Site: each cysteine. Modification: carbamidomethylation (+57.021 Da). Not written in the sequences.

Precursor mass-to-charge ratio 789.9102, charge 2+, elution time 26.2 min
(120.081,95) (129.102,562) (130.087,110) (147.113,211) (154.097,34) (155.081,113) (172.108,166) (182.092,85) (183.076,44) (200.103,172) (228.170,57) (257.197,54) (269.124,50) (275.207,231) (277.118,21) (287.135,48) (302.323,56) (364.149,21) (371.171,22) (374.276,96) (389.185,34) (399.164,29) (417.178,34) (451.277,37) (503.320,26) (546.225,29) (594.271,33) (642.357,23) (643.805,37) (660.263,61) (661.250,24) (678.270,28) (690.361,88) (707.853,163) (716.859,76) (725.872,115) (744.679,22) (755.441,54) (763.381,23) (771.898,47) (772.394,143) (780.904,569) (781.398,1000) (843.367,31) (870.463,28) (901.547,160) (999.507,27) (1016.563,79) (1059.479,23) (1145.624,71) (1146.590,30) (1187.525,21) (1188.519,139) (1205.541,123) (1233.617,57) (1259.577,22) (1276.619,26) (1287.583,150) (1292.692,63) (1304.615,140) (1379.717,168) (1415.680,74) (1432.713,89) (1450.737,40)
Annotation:
781.40 → prec-NH3++
780.90 → prec-H2O++
129.10 → y1-H2O
275.21 → y2
147.11 → y1
200.10 → b2
1379.72 → y11
172.11 → a2
707.85 → b12-H2O++
901.55 → y7
1287.58 → b11-NH3
1304.62 → b11
1188.52 → b10-NH3
1205.54 → b10
725.87 → y12++
130.09 → y1-NH3
374.28 → y3
120.08 → imm F
1432.71 → b12
690.36 → y11++
182.09 → b2-H2O
1016.56 → y8
716.86 → b12++
1415.68 → b12-NH3
1145.62 → y9
1292.69 → y10
660.26 → b6-H2O
228.17 → int. VK
257.20 → y2-H2O
269.12 → b3-H2O
287.14 → b3
183.08 → b2-NH3
1450.74 → y12
451.28 → y7++
643.81 → b11-H2O++
417.18 → b4-NH3
594.27 → b10-H2O++
546.23 → b5-NH3
678.27 → b6
1276.62 → a11
503.32 → y4
661.25 → b6-NH3
1059.48 → b9-NH3
1187.53 → b10-H2O
364.15 → int. SFE
277.12 → int. FE
Proposed peptides:
1. QASFEDIREEVKK [high]
Modifications: none
Calculated monoisotopic mass: 1577.8049 Da
Precursor mass error: +0.6 ppm
Explained intensity: 88%
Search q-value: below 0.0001
Order taken from the database: I7-E9

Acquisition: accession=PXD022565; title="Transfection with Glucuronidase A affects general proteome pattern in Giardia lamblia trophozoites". Sample organism: Giardia duodenalis assemblage B. The sample: strain: WBC6; material: trophozoites; genotype: wild type (untransfected); medium: modified TYI-S-33. enzyme=trypsin. The instrument was Q Exactive HF, and the fragmentation method was HCD.